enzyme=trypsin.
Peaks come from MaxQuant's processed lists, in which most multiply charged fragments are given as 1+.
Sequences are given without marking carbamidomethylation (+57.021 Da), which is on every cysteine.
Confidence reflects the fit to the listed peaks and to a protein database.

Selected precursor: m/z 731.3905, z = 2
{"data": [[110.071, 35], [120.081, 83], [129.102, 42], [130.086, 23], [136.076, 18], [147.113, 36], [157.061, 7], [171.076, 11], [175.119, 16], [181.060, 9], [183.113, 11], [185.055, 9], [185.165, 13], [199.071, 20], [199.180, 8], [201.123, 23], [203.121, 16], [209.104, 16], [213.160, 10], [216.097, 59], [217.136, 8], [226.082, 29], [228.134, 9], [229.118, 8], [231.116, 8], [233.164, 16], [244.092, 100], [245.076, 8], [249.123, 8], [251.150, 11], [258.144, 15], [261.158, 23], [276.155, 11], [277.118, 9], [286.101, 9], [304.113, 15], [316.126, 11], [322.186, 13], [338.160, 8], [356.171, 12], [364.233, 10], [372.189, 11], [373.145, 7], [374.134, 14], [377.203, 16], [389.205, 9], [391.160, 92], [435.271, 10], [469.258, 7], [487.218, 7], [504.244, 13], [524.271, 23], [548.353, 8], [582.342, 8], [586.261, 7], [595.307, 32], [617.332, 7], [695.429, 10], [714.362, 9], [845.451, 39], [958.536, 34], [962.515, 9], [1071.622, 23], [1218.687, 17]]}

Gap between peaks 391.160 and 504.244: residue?
The residue mass of leucine or isoleucine (L/I) is 113.084, which matches the gap of 113.084.

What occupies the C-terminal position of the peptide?
Lysine, i.e. K.

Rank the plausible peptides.
NEFLLLHAFTEK (0.99)

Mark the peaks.
Imm-H 110.071
Imm-F 120.081
y1-H2O 129.102
y1-NH3 130.086
y1 147.113
internal HA 209.104
a2 216.097
b2-H2O 226.082
internal FL-CO 233.164
b2 244.092
internal FT 249.123
internal LH 251.150
y2-H2O 258.144
internal FL 261.158
y2 276.155
internal EF 277.118
internal LHA 322.186
internal HAF 356.171
internal LLH 364.233
b3-NH3 374.134
y3 377.203
b3 391.160
internal LLHA 435.271
internal LHAF 469.258
b4-NH3 487.218
b4 504.244
y4 524.271
y5 595.307
b5 617.332
y6-H2O 714.362
y7 845.451
y8 958.536
y9 1071.622
y10 1218.687